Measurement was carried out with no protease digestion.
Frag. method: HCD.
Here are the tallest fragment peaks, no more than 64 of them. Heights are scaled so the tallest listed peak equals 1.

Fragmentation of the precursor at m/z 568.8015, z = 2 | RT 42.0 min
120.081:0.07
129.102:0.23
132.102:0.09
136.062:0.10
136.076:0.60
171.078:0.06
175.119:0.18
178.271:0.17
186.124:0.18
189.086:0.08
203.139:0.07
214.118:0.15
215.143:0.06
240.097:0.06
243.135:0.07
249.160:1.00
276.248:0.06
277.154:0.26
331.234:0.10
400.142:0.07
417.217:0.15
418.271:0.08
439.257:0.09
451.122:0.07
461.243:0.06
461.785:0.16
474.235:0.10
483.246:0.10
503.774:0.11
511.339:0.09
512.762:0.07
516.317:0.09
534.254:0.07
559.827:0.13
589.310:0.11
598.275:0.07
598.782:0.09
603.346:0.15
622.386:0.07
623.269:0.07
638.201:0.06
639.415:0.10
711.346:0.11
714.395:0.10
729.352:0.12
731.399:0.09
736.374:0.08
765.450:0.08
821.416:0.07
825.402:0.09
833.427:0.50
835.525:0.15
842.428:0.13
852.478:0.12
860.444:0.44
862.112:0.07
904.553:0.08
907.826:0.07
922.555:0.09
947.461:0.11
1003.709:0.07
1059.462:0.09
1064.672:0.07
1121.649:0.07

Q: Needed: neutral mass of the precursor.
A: 1135.588 Da, from (m/z − 1.00728) × 2.

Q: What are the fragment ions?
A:
  132.102 y1
  136.076 imm(Y)
  203.139 y2
  249.160 a2
  277.154 b2
  331.234 y3
  534.254 b4
  603.346 y6
  731.399 y7
  842.428 y8-H2O
  860.444 y8

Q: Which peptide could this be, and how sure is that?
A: YIEQGNTKAL (confidence 0.95)

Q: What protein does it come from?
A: Exosome complex component RRP41 (EXOSC4, Q9NPD3), residues 40 to 49.

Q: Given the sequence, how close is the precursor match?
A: The m/z calculates to 568.8009, so the error is +1.0 ppm.

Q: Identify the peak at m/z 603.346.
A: Ion y6 is the peak at m/z 603.346: the last 6 residues (GNTKAL), charge 1+.